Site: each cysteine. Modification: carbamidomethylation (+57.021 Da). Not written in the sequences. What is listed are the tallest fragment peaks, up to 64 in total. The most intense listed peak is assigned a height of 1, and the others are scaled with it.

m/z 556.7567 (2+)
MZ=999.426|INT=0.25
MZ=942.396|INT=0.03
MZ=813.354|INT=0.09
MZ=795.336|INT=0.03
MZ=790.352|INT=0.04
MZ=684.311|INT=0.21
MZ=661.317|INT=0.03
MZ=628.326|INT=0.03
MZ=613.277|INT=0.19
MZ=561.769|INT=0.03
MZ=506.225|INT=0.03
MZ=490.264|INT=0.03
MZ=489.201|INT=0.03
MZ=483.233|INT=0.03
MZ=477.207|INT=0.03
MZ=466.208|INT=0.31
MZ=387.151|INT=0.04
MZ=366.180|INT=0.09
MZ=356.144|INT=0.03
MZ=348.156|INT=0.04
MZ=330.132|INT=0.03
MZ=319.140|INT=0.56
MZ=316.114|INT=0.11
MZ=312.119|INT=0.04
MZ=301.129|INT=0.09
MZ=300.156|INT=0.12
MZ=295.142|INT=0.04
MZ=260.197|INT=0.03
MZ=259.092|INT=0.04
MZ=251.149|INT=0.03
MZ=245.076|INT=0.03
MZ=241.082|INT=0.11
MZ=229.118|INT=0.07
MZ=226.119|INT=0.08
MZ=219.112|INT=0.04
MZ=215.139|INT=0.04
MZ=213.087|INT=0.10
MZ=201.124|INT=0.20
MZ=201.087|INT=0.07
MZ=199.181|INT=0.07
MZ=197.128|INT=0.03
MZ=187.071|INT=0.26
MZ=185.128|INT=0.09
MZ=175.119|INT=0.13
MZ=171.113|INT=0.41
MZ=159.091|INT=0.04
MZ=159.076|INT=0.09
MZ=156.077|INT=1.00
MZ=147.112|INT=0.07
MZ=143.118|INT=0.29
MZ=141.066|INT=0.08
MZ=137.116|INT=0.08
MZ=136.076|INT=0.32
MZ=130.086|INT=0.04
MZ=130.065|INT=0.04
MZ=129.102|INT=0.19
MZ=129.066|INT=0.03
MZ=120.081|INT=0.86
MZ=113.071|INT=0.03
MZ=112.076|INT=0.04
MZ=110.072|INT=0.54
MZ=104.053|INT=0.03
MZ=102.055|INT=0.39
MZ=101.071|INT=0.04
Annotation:
- Imm-E, 102.06
- Imm-H, 110.07
- Imm-F, 120.08
- Imm-Y, 136.08
- a2, 143.12
- y1, 156.08
- internal GE-CO, 159.08
- b2, 171.11
- internal GE, 187.07
- internal EA, 201.09
- internal AF, 219.11
- internal EE-H2O, 241.08
- internal EE, 259.09
- internal FF, 295.14
- b3, 300.16
- y2-H2O, 301.13
- internal EEA-H2O, 312.12
- internal GEE, 316.11
- y2, 319.14
- internal EEA, 330.13
- internal EAF, 348.16
- internal AFF, 366.18
- internal GEEA, 387.15
- y3, 466.21
- y4, 613.28
- y5, 684.31
- y6, 813.35
- y7, 942.40
- y8, 999.43
Top candidate: LGEEAFFYH - 99%
Molecular formula: C54H69N11O15
Calculated monoisotopic mass: 1111.4975 Da
Cleavages seen: 8 of 8
Source protein: Thymocyte nuclear protein 1 (THYN1, Q9P016)
Position in protein: 107-115
Organism: Homo sapiens
Observed mass: 1111.499 Da

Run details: This sample is of Homo sapiens origin. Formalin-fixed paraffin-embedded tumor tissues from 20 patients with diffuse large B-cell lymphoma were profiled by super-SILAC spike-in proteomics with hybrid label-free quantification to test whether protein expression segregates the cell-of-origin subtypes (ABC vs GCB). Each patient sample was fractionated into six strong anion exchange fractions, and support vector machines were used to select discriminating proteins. The sample: material: formalin-fixed paraffin-embedded tumor tissue; clinical group: diffuse large B-cell lymphoma; mixed: patient tumor and super-SILAC cell line standard; extract: tryptic peptides, strong anion exchange fractionation. Note that fragmentation was by HCD.